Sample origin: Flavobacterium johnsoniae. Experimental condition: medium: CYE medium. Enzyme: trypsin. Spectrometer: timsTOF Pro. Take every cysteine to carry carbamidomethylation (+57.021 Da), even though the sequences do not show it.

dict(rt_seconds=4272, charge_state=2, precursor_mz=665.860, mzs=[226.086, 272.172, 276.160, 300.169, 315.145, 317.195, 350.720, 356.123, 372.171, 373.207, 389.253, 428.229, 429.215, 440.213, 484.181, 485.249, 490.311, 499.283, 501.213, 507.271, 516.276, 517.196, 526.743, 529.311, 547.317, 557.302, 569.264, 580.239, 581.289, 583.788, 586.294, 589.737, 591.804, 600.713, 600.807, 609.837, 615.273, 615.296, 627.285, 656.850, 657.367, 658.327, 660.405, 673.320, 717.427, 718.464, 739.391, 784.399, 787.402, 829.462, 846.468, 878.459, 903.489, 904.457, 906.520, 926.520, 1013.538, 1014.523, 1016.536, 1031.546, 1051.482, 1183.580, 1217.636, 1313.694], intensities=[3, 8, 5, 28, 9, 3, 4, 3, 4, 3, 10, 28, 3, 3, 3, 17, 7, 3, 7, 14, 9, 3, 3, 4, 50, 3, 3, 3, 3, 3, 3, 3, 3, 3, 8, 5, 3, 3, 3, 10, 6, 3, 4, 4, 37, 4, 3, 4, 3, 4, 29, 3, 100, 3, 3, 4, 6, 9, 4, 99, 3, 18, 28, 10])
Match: IWQGEGLGTLTR
P(correct): 50%
Competing matches: IWQGEGIGTLTR - 50%
Measured neutral mass: 1329.705 Da
Fragment matches under the best match: 272.172 -> a2; 300.169 -> b2; 315.145 -> WQ internal; 373.207 -> GTLT internal; 389.253 -> y3; 428.229 -> b3; 485.249 -> b4; 501.213 -> WQGE internal; 507.271 -> y10-H2O 2+; 516.276 -> y10 2+; 529.311 -> y5-H2O; 547.317 -> y5; 600.807 -> y11-NH3 2+; 656.850 -> prec-H2O 2+; 660.405 -> y6; 717.427 -> y7; 784.399 -> b7; 846.468 -> y8; 903.489 -> y9; 1013.538 -> y10-H2O; 1014.523 -> y10-NH3; 1031.546 -> y10; 1217.636 -> y11